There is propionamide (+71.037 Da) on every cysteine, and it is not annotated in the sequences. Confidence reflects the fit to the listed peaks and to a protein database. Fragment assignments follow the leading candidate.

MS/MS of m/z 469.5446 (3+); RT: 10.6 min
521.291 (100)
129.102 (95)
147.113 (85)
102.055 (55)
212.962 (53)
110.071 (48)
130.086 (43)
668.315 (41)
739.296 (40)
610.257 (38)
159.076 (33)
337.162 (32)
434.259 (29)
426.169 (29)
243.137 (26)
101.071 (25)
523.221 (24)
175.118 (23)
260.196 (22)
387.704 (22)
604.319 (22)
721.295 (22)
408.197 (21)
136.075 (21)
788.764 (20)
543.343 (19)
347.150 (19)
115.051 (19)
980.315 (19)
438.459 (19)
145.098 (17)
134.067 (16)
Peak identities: 101.071 -> a2+, 102.055 -> imm. E, 110.071 -> imm. H, 129.102 -> y1-H2O+, 130.086 -> y1-NH3+, 147.113 -> y1+, 260.196 -> y2+, 337.162 -> b4+, 408.197 -> b5+, 434.259 -> y4+, 521.291 -> y5+, 523.221 -> b6+, 610.257 -> b7+, 668.315 -> y6+, 721.295 -> b8-H2O+, 739.296 -> b8+
Interpretation: AGAHADSEM(+15.99)SSSLK
P(correct): 0.99
PTMs: oxidation on M9; Elemental formula: C55H91N17O24S; Calculated monoisotopic mass: 1405.6144 Da; Bond coverage: 9 of 13; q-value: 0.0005; Organism: Bos taurus

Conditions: Taxon: Bos taurus. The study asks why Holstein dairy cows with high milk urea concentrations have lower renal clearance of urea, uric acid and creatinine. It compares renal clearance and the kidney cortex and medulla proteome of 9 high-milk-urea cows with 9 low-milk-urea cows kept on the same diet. Recorded for this sample: strain: German Holstein; material: kidney cortex and medulla; medium: total mixed ration, 15% crude protein. Digestion: trypsin. Data were collected on Q Exactive HF.